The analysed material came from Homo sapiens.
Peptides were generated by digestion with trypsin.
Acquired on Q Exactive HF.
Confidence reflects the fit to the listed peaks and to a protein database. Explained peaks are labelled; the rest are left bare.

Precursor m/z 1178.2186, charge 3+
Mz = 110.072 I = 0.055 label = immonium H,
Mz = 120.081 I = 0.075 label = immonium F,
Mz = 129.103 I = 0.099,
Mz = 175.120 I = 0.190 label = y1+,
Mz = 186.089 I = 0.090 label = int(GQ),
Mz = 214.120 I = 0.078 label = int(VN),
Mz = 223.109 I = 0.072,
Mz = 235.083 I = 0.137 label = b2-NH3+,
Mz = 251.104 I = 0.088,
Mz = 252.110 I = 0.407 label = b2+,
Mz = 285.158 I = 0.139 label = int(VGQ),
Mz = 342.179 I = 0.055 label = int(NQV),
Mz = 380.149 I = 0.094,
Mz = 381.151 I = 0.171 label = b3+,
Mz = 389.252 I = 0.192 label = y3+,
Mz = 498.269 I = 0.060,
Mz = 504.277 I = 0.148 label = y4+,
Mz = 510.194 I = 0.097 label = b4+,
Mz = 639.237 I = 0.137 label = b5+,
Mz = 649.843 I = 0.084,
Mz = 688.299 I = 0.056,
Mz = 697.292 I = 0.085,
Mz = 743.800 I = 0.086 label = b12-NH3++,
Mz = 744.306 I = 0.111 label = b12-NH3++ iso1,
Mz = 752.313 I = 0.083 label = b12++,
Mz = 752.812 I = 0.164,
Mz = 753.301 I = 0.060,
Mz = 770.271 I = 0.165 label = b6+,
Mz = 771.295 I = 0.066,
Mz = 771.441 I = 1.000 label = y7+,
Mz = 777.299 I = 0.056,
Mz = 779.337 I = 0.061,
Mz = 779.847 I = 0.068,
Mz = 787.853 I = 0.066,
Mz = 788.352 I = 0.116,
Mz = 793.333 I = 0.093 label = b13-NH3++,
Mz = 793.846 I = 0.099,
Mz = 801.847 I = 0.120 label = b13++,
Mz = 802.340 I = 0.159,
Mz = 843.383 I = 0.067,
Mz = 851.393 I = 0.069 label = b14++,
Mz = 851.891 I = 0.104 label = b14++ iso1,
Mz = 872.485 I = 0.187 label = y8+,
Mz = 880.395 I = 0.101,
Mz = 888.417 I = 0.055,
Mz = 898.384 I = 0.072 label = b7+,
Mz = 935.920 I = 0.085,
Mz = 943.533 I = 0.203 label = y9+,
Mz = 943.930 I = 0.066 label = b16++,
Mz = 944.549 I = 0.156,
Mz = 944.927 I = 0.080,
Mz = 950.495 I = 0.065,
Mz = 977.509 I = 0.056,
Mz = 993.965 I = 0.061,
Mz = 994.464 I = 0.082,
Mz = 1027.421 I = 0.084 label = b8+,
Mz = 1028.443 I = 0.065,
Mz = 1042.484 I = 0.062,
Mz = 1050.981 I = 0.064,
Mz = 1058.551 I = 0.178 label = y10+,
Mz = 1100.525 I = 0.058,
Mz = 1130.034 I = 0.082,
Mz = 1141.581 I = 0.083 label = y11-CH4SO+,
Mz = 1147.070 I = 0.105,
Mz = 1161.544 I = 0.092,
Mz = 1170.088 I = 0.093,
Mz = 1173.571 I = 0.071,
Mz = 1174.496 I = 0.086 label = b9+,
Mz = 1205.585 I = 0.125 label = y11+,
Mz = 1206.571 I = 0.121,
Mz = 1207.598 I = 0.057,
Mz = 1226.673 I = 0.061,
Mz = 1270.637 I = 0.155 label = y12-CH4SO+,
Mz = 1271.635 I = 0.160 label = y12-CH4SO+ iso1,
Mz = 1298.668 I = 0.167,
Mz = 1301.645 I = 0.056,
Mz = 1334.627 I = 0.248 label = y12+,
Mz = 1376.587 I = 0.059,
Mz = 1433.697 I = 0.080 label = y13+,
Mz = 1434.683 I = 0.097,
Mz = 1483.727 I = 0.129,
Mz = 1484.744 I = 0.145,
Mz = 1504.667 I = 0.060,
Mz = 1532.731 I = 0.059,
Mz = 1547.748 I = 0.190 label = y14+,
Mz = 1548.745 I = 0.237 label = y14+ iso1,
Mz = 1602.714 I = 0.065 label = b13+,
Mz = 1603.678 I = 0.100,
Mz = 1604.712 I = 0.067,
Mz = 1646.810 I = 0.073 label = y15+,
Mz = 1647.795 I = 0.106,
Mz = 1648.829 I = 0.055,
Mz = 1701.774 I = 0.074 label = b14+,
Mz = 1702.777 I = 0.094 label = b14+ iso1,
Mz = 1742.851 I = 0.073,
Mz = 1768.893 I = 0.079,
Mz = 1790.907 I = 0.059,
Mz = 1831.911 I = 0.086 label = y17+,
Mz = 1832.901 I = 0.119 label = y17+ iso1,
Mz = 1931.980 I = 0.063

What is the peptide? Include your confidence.
NHEEEMKEFSNQVVGQVNVEM[Oxidation]DATPGIDLTR, very strong, 99%

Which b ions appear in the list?
b2, b3, b4, b5, b6, b7, b8, b9, b12, b13, b14 and b16.

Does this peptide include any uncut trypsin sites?
After K7; 1 in total.